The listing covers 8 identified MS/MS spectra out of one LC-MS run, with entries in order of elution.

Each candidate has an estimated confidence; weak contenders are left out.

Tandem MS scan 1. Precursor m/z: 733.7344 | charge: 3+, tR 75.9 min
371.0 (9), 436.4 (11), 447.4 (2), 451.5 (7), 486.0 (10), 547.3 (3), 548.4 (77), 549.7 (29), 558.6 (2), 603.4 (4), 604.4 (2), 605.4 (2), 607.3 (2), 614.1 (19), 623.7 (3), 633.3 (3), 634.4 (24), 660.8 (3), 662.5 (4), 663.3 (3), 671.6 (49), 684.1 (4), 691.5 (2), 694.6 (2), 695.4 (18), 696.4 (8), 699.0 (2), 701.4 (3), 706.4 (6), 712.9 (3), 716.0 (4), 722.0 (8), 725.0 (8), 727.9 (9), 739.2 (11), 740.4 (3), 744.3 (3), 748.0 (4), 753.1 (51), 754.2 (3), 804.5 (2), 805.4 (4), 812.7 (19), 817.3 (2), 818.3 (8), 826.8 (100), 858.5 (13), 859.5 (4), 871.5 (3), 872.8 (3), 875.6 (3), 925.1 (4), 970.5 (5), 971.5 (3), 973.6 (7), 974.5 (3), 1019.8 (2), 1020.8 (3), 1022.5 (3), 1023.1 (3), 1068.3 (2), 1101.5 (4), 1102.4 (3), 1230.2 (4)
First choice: (tmtpro)-ALNHMVQQDYFPK(tmtpro)
Estimated confidence: confident
Calculated mass: 2198.1803 Da | Mass error: +0.5 ppm | Backbone bonds with an ion: 10 of 12 | Protein's organism: Homo sapiens | Measured neutral mass: 2198.181 Da | Cleavage: one end was not made by the enzyme
Identified fragments:
- 451.5: y1
- 548.4: y2
- 695.4: y3
- 858.5: y4
- 973.6: y5
- 1101.5: y6
- 603.4: b3
- 371.0: b4^2
- 871.5: b5
- 436.4: b5^2
- 970.5: b6
- 486.0: b6^2
- 549.7: b7^2
- 614.1: b8^2
- 671.6: b9^2
- 753.1: b10^2
- 826.8: b11^2
- 727.9: precursor-H2O^3
- 604.4: b3 13C
- 696.4: y3 13C
- 859.5: y4 13C
- 971.5: b6 13C
- 974.5: y5 13C
- 1102.4: y6 13C

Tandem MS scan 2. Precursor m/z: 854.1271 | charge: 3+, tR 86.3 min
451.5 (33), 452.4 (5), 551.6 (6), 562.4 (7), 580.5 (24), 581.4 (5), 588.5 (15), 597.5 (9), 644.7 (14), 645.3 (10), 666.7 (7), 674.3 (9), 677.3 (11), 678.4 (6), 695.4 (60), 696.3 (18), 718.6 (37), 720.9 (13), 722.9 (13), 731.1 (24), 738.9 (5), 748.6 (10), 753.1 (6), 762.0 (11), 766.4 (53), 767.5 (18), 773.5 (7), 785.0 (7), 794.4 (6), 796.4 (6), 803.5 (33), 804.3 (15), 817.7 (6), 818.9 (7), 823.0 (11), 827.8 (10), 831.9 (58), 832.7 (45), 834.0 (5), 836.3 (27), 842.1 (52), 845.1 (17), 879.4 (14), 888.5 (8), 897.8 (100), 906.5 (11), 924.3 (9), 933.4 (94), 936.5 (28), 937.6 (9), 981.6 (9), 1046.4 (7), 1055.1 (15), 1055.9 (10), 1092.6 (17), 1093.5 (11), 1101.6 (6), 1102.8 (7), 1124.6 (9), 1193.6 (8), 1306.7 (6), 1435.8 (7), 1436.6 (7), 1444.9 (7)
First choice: (tmtpro)-SEQSGLSVTLESTGLADEK(tmtpro) via the M+1 peak
Estimated confidence: confident
Calculated mass: 2558.3572 Da | Backbone bonds with an ion: 12 of 18 | Protein's organism: Homo sapiens | Measured neutral mass: 2559.359 Da (M+1 peak)
Identified fragments:
- 451.5: y1
- 580.5: y2
- 695.4: y3
- 766.4: y4
- 879.4: y5
- 936.5: y6
- 1124.6: y8
- 827.8: y13^2
- 906.5: b6
- 1092.6: b8
- 1193.6: b9
- 597.5: b9^2
- 1306.7: b10
- 1435.8: b11
- 718.6: b11^2
- 762.0: b12^2
- 897.8: b15^2
- 933.4: b16^2
- 1055.1: b18^2
- 562.4: y2-H2O
- 677.3: y3-H2O
- 588.5: b9-H2O^2
- 753.1: b12-H2O^2
- 803.5: b13-H2O^2
- 831.9: b14-H2O^2
- 924.3: b16-H2O^2
- 981.6: b17-H2O^2
- 452.4: y1 13C
- 581.4: y2 13C
- 696.3: y3 13C
- 767.5: y4 13C
- 937.6: y6 13C
- 1093.5: b8 13C
- 1436.6: b11 13C

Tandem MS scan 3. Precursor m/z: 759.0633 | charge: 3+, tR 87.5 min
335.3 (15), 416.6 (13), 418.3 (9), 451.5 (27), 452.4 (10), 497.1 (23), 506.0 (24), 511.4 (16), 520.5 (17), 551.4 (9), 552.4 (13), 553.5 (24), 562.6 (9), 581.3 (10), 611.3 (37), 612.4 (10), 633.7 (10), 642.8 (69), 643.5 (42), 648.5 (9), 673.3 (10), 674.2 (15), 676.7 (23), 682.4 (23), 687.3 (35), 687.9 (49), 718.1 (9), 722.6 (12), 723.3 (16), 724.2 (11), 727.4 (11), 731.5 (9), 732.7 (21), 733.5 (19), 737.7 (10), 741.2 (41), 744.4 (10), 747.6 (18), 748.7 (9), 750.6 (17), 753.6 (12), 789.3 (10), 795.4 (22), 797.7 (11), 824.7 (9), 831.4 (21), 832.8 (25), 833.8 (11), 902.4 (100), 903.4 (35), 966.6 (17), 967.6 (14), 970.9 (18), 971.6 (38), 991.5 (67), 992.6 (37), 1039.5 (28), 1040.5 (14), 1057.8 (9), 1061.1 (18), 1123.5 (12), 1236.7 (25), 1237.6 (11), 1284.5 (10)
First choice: (tmtpro)-FEVN(deam)NTILHPEIVEC(cam)R
Estimated confidence: fairly confident
Calculated mass: 2274.1639 Da | Mass error: +1.8 ppm | Backbone bonds with an ion: 5 of 15 | Protein's organism: Homo sapiens | Measured neutral mass: 2274.168 Da
Identified fragments:
- 902.4: y7
- 1039.5: y8
- 520.5: y8^2
- 633.7: y10^2
- 741.2: y12^2
- 581.3: b2
- 795.4: b4
- 1236.7: b8
- 687.3: b9^2
- 903.4: y7 13C
- 1040.5: y8 13C
- 1237.6: b8 13C

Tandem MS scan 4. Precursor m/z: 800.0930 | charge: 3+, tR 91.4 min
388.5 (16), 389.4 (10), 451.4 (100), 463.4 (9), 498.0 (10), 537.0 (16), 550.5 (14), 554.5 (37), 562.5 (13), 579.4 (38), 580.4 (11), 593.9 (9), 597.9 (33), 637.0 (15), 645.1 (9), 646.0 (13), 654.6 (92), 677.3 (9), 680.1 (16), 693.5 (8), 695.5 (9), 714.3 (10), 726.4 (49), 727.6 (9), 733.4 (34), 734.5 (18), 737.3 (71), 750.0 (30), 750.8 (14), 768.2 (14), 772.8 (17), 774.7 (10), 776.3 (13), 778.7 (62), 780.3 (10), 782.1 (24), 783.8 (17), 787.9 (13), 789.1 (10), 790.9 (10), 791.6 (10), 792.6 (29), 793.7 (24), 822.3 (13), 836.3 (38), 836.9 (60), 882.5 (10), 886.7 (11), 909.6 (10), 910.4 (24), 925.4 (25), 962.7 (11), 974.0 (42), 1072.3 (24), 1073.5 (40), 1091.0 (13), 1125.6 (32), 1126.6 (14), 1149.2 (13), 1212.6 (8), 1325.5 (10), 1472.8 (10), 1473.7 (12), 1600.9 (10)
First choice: (tmtpro)-DPYSGSTISLFQAM(ox)QK(tmtpro) via the M+1 peak
Estimated confidence: confident
Calculated mass: 2396.2543 Da | Backbone bonds with an ion: 9 of 15 | Protein's organism: Homo sapiens | Measured neutral mass: 2397.257 Da (M+1 peak)
Identified fragments:
- 451.4: y1
- 579.4: y2
- 726.4: y3
- 925.4: y5
- 463.4: y5^2
- 1072.3: y6
- 537.0: y6^2
- 637.0: y8^2
- 693.5: y9^2
- 1125.6: b8
- 1212.6: b9
- 1472.8: b11
- 737.3: b11^2
- 1600.9: b12
- 836.9: b13^2
- 910.4: b14^2
- 974.0: b15^2
- 780.3: y4-NH3
- 778.7: y11-H2O^2
- 554.5: b8-H2O^2
- 597.9: b9-H2O^2
- 654.6: b10-H2O^2
- 580.4: y2 13C
- 727.6: y3 13C
- 1126.6: b8 13C

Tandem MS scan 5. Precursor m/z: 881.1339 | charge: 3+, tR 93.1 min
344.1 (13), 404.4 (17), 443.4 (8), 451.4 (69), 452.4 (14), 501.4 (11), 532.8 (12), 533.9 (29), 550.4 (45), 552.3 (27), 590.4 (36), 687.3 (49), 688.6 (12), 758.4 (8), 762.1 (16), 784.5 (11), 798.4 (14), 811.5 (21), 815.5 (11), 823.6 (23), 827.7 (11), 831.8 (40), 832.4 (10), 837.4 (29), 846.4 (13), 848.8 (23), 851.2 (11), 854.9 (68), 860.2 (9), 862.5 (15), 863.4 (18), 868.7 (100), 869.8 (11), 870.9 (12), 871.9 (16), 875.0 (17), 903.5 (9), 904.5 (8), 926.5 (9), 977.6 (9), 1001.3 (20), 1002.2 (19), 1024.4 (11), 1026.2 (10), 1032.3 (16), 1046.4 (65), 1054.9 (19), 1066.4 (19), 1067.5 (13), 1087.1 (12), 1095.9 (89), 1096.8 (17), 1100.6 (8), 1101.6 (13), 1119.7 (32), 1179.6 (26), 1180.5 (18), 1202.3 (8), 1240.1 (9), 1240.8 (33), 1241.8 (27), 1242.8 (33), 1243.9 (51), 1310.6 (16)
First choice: (tmtpro)-VEGPSEYIMETVDAQHVK(tmtpro) via the M+1 peak
Estimated confidence: confident
Calculated mass: 2639.3762 Da | Backbone bonds with an ion: 11 of 17 | Protein's organism: Homo sapiens | Measured neutral mass: 2640.380 Da (M+1 peak)
Identified fragments:
- 451.4: y1
- 550.4: y2
- 815.5: y4
- 501.4: y6^2
- 1100.6: y7
- 1026.2: y15^2
- 1054.9: y16^2
- 590.4: b3
- 903.5: b6
- 1066.4: b7
- 1179.6: b8
- 1310.6: b9
- 1046.4: b16^2
- 1095.9: b17^2
- 798.4: y4-NH3
- 762.1: b11-H2O^2
- 811.5: b12-H2O^2
- 687.3: y3 or b4
- 977.6: y14^2 or b15^2
- 875.0: precursor-H2O^3
- 452.4: y1 13C
- 1067.5: b7 13C
- 1180.5: b8 13C

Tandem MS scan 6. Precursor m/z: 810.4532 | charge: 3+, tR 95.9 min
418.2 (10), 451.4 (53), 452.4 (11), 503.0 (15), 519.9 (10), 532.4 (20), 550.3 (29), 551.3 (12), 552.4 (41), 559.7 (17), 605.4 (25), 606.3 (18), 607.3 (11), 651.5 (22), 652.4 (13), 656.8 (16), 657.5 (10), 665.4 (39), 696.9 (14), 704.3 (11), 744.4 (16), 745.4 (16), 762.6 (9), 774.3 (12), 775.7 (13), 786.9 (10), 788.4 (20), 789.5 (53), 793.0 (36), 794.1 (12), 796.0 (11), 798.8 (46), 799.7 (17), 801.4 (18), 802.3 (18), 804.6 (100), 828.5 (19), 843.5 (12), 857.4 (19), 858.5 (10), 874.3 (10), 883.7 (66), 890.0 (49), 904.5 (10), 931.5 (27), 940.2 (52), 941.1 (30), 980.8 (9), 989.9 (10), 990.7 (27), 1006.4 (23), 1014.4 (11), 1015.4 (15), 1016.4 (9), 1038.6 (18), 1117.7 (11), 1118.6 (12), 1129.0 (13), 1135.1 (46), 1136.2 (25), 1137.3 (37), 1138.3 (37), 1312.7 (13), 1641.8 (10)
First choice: (tmtpro)-LNPDLFITGSYDHTVK(tmtpro) via the M+1 peak
Estimated confidence: fairly confident
Competing matches: (tmtpro)-LN(deam)PDLFITGSYDHTVK(tmtpro) (doubtful)
Deamidation and a 13C precursor both add about 1 Da.
Calculated mass: 2427.3295 Da | Backbone bonds with an ion: 8 of 15 | Protein's organism: Homo sapiens | Measured neutral mass: 2428.338 Da (M+1 peak)
Identified fragments, assuming the first:
- 451.4: y1
- 550.3: y2
- 651.5: y3
- 788.4: y4
- 656.8: y9^2
- 1006.4: y15^2
- 418.2: b1
- 744.4: b4
- 857.4: b5
- 1117.7: b7
- 940.2: b14^2
- 989.9: b15^2
- 980.8: b15-H2O^2
- 532.4: b2 or y2-H2O
- 452.4: y1 13C
- 551.3: y2 13C
- 858.5: b5 13C

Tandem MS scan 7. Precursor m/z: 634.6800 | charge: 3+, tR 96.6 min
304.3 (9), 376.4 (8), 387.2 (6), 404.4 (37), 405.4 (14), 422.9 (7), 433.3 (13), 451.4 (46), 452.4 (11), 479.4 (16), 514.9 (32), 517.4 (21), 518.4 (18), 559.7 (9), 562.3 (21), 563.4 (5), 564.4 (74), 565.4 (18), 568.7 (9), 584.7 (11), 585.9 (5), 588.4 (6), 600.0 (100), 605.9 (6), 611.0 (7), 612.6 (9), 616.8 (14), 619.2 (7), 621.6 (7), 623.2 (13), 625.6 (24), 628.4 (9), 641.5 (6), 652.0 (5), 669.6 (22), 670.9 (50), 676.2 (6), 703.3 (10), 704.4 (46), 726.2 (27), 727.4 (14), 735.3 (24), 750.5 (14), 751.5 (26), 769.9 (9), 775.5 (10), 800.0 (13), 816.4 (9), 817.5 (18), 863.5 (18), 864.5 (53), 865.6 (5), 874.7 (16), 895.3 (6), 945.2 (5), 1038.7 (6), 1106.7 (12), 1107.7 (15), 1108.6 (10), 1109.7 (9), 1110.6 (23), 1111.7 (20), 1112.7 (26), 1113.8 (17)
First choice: (tmtpro)-PSAAAAAIAVAAAEEER
Estimated confidence: fairly confident
Calculated mass: 1901.0179 Da | Mass error: +0.1 ppm | Backbone bonds with an ion: 8 of 16 | Protein's organism: Homo sapiens | Measured neutral mass: 1901.018 Da
Identified fragments:
- 304.3: y2
- 433.3: y3
- 562.3: y4
- 704.4: y6
- 775.5: y7
- 874.7: y8
- 479.4: b8^2
- 514.9: b9^2
- 564.4: b10^2
- 600.0: b11^2
- 670.9: b13^2
- 735.3: b14^2
- 800.0: b15^2
- 864.5: b16^2
- 563.4: y4 13C

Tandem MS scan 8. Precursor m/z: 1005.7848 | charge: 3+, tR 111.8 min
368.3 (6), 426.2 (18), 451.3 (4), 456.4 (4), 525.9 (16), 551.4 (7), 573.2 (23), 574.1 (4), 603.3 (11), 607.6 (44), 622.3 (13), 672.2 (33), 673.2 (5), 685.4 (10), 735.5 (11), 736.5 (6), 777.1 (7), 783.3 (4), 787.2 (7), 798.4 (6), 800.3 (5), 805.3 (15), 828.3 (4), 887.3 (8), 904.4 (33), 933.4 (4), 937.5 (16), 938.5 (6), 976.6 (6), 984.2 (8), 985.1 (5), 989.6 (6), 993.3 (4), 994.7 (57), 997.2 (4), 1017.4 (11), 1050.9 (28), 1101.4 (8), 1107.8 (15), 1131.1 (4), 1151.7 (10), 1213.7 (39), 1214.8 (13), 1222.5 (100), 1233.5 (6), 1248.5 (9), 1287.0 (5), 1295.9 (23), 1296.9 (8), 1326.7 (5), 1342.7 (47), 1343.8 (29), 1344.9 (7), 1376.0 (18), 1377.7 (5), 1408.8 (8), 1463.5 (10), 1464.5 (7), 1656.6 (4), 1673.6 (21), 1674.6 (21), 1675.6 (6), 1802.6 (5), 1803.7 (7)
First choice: (tmtpro)-FVAISDLYEPIDDGC(cam)ESQVFC(cam)SC(cam)
Estimated confidence: confident
Calculated mass: 3014.3309 Da | Mass error: +0.6 ppm | Backbone bonds with an ion: 15 of 22 | Protein's organism: Homo sapiens | Measured neutral mass: 3014.333 Da | Cleavage: one end was not made by the enzyme
Identified fragments:
- 426.2: y3
- 573.2: y4
- 672.2: y5
- 800.3: y6
- 887.3: y7
- 1233.5: y10
- 1463.5: y12
- 1673.6: y14
- 1802.6: y15
- 551.4: b2
- 622.3: b3
- 735.5: b4
- 937.5: b6
- 525.9: b7^2
- 1213.7: b8
- 607.6: b8^2
- 1342.7: b9
- 777.1: b11^2
- 1222.5: b19^2
- 1295.9: b20^2
- 1376.0: b21^2
- 783.3: y6-NH3
- 1656.6: y14-NH3
- 828.3: y14-H2O^2
- 574.1: y4 13C
- 673.2: y5 13C
- 736.5: b4 13C
- 938.5: b6 13C
- 1214.8: b8 13C
- 1343.8: b9 13C
- 1464.5: y12 13C
- 1674.6: y14 13C

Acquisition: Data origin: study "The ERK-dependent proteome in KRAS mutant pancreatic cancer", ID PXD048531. Source organism: Homo sapiens. Conditions of this sample: material: cultured cells; health: pancreatic ductal adenocarcinoma (KRAS mutant); extract: total peptides (global proteome); multiplexed conditions: SCH772984 1 uM vs vehicle (DMSO), 1 h and 24 h; fraction: 15. Proteins were digested with trypsin. Instrument: Orbitrap Fusion Lumos (fragmentation by CID). Low-resolution MS/MS; allow 0.5 m/z on fragment masses.